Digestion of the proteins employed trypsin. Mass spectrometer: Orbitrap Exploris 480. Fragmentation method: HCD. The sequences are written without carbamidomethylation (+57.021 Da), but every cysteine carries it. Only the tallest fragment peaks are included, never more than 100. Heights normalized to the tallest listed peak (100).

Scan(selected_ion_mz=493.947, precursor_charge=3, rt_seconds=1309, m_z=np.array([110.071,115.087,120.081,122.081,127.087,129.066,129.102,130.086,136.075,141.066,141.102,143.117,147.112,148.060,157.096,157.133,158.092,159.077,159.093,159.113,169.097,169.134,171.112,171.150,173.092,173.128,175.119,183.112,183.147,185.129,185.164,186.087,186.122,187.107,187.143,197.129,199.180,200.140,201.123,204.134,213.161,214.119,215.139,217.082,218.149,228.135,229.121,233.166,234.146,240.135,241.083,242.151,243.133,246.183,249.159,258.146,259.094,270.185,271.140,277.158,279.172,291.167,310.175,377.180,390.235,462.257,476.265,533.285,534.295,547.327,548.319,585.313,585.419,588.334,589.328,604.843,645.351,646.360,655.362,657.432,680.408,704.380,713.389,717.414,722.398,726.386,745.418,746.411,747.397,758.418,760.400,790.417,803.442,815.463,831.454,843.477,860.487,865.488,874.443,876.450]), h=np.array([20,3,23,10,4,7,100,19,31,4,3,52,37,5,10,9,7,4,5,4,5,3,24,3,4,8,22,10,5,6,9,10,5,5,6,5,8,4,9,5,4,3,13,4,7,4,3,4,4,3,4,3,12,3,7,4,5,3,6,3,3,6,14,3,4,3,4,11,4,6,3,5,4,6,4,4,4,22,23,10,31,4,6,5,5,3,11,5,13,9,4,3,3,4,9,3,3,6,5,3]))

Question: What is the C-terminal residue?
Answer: K, that is, lysine.

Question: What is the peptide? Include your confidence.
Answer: {"AVTDVLRHPTVGSK": 0.99}

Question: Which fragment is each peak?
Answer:
  147.112 y1
  234.146 y2
  291.167 y3
  390.235 y4
  588.334 y6
  547.327 y10++
  604.843 y11++
  655.362 y12++
  171.112 b2
  129.102 y1-H2O
  130.086 y1-NH3
  187.107 y4-NH3++
  646.360 y12-H2O++
  143.117 a2
  240.135 internal-TVG-H2O
  258.146 internal-TVG
  110.071 H immonium